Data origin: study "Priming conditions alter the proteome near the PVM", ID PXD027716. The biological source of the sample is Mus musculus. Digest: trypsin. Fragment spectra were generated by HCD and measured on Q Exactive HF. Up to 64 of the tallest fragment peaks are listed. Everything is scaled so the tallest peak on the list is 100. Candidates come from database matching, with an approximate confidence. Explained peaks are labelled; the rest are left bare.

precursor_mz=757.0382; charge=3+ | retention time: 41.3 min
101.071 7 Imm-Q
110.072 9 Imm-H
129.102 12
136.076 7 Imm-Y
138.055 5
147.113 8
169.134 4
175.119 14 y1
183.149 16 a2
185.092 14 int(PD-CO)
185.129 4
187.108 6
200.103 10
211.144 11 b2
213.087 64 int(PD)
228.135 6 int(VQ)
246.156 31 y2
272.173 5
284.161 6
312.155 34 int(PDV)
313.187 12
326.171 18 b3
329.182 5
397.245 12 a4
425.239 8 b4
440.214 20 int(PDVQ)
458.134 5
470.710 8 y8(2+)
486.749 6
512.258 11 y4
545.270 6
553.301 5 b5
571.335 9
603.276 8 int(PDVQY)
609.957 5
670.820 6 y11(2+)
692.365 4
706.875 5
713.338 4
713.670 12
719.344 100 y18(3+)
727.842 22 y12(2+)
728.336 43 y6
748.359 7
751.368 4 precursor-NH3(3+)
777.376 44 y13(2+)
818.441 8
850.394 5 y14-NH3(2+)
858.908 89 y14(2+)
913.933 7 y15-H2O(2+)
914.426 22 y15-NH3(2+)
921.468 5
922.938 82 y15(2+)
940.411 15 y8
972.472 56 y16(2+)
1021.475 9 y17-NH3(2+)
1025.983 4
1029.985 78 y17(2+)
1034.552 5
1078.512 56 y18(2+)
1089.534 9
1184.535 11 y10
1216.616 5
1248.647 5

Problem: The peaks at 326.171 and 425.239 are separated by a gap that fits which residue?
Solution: That is a gap of 99.068, so it matches valine (V) (residue mass 99.068).

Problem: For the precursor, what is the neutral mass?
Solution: Neutral mass = 3 × (m/z − 1.00728) = 2268.093 Da.

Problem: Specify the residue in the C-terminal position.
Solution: The residue is arginine (R).

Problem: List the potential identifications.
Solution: IPDVQYVNRPFPDSEHEAR - almost certain, 99%